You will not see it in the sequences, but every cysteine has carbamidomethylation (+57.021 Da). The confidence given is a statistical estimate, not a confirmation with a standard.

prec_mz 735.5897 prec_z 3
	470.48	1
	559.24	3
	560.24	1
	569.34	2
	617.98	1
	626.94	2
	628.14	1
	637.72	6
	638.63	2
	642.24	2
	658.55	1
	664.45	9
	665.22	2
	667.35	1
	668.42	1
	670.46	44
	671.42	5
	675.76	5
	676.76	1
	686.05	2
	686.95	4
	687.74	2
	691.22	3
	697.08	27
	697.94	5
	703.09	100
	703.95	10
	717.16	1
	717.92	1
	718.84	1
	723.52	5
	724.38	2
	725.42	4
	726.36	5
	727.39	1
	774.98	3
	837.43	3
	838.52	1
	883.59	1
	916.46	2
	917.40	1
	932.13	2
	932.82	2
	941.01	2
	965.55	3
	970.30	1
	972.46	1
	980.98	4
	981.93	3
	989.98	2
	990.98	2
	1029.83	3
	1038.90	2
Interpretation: KPESSKDS(+79.97)S(+79.97)EDES(+79.97)GPEEK
Chance of being right: 0.35
Other candidates: KPES(+79.97)S(+79.97)KDSSEDES(+79.97)GPEEK (confidence 0.15); KPES(+79.97)SKDS(+79.97)SEDES(+79.97)GPEEK (confidence 0.15); KPES(+79.97)SKDSS(+79.97)EDES(+79.97)GPEEK (confidence 0.10)
The site of the modification is ambiguous.
Precursor neutral mass: 2203.747 Da
Assignments under the best match: y5 (559.24); y5 isotope (560.24); b10-H3PO4++ (569.34); b11-H3PO4++ (626.94); b11++ (675.76); b12-H3PO4++ (691.22); prec-H3PO4+++ (703.09); y6 (726.36); y6 isotope (727.39); b16-H3PO4++ (916.46); b16++ (965.55); b17-H3PO4++ (980.98); y17++ (1038.90)

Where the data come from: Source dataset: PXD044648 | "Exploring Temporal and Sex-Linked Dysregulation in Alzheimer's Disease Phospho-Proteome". The origin of the sample is Mus musculus. Experimental condition: material: hippocampus; time: 9 months of age; extract: TiO2-enriched phosphopeptides. The proteins were cleaved with trypsin. MS/MS on LTQ Orbitrap Elite, fragmentation by CID. Fragment m/z values are accurate only to about 0.5.